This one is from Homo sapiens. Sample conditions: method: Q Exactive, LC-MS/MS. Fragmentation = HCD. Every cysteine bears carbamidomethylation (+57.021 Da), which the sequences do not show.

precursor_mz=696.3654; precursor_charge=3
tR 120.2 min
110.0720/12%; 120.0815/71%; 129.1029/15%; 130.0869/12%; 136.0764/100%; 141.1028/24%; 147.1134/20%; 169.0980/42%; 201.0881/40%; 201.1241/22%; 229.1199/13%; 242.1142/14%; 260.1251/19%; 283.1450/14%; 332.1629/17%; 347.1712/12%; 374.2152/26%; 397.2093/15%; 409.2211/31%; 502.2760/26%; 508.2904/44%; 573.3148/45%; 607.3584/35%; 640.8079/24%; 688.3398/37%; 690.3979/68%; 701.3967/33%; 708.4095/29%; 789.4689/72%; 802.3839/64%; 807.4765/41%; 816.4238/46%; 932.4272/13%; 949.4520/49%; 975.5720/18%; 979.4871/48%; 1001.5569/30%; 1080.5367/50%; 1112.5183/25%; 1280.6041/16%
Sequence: VTHAVVTVPAYFNDAQRQA [0.99]
Modified residues: none
Molecular formula: C93H143N27O28
Precursor mass error: +7.1 ppm
Explained intensity: 74%
Bond coverage: 13 of 18
Protein: Endoplasmic reticulum chaperone BiP (HSPA5, P11021)
Protein's organism: Homo sapiens
Neutral mass: 2086.074 Da
Residues whose order the peaks leave open: V1-T2, H3-A4, P9-A10, R17-A19
Fragment assignments:
110.0720 → Imm-H
120.0815 → Imm-F
136.0764 → Imm-Y
141.1028 → PA-CO internal
169.0980 → PA internal
201.0881 → y2-NH3
201.1241 → b2
332.1629 → PAY internal
374.2152 → y3
409.2211 → b4
502.2760 → y4
508.2904 → b5
573.3148 → y5
607.3584 → b6
640.8079 → y11²⁺
688.3398 → y6
690.3979 → b7-H2O
708.4095 → b7
789.4689 → b8-H2O
802.3839 → y7
807.4765 → b8
932.4272 → y8-NH3
949.4520 → y8
975.5720 → b10
1112.5183 → y9
1280.6041 → y11